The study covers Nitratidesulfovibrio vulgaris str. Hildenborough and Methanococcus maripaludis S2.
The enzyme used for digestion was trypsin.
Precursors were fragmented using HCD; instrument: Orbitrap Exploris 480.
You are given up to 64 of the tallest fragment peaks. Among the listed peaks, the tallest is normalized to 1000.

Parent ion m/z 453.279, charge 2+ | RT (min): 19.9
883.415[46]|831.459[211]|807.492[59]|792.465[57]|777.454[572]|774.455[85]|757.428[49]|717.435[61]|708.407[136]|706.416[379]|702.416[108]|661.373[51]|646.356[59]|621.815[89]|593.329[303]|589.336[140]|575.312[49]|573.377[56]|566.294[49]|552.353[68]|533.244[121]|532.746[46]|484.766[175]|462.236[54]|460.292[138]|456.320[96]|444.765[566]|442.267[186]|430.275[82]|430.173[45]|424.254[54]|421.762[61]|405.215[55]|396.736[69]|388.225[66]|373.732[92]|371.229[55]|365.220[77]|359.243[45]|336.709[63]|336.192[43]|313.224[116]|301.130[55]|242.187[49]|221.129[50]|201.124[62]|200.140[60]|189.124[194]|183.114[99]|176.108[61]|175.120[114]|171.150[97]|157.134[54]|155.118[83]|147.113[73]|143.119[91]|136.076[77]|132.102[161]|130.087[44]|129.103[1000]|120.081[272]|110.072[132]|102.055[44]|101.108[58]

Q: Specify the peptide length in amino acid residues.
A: 8 residues long.

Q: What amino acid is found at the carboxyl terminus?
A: Leucine or isoleucine (L/I)

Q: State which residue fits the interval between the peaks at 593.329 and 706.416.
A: The spacing of 113.087 matches leucine or isoleucine (L/I), whose residue mass is 113.084.

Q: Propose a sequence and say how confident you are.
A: KAIKEFGL
Match probability: 99%

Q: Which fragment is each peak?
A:
101.11,a1
102.06,Imm-E
120.08,Imm-F
132.10,y1
183.11,b2-NH3
189.12,y2
200.14,b2
313.22,b3
336.19,y3
371.23,int. IKE
405.22,int. KEF
442.27,int. AIKE
444.77,precursor-NH3 2+
462.24,int. KEFG
552.35,b5-H2O
593.33,y5
706.42,y6
717.44,b6
757.43,b7-NH3
774.46,b7
777.45,y7

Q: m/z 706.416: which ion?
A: The signal at m/z 706.416 is annotated y6: the last 6 residues (IKEFGL), charge 1+.

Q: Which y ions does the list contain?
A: y1, y2, y3, y5, y6 and y7.

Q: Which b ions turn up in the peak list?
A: b2, b3, b6 and b7.

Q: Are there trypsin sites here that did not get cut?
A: 2 in total, after K1 and K4.